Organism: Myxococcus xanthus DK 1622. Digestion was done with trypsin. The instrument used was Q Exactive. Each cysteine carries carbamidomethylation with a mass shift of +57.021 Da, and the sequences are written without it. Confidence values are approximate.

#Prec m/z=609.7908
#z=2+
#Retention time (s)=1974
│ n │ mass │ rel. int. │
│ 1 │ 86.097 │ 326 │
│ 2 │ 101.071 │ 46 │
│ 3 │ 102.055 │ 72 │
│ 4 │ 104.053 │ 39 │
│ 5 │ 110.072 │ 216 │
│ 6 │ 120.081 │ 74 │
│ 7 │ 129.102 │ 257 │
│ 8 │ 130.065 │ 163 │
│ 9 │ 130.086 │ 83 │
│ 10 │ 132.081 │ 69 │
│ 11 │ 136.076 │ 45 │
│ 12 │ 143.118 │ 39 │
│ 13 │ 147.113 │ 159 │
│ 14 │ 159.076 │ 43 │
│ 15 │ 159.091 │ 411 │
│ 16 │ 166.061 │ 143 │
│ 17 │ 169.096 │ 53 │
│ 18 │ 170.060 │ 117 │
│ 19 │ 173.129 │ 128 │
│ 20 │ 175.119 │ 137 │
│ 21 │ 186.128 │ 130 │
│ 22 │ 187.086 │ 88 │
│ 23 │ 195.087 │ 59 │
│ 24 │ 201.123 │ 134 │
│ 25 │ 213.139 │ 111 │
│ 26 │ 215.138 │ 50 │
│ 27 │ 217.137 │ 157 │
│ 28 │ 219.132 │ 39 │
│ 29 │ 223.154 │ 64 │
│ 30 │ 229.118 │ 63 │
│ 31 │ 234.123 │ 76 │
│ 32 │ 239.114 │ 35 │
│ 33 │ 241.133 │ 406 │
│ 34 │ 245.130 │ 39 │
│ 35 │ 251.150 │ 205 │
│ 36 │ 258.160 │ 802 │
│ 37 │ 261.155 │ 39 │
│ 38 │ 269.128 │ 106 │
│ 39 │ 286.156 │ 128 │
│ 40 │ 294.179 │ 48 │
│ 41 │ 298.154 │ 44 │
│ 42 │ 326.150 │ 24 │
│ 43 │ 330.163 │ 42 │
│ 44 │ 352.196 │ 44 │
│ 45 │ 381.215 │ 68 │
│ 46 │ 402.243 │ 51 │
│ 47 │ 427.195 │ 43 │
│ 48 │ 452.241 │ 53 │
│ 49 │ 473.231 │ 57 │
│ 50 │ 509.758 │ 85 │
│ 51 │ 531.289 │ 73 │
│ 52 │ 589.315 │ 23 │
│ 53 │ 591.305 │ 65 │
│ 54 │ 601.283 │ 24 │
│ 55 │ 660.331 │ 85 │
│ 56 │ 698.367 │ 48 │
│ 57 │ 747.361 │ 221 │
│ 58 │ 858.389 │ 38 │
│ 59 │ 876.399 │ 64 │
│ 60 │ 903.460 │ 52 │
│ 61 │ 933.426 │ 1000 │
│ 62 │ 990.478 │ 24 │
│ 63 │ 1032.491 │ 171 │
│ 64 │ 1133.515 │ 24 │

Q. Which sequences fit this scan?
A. WVGESEENLR - 99%

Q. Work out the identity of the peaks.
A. imm L/I 86.10, imm E 102.06, imm W 159.09, y1 175.12, a2 258.16, b2 286.16, y3 402.24, y4 531.29, prec-NH3^2 601.28, y5 660.33, y6 747.36, y7-H2O 858.39, y7 876.40, y8 933.43, y9 1032.49

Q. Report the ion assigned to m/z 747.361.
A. Peak at m/z 747.361, assigned y6: the last 6 residues (SEENLR), charge 1+.

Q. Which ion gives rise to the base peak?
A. m/z 933.426 represents y8, namely the last 8 residues (GESEENLR), charge 1+.

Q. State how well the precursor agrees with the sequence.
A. The theoretical m/z is 609.7911, which gives an error of -0.5 ppm.

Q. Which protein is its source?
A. ATP-dependent metalloprotease, FtsH family (MXAN_2898, Q1D8B4), residues 329 to 338.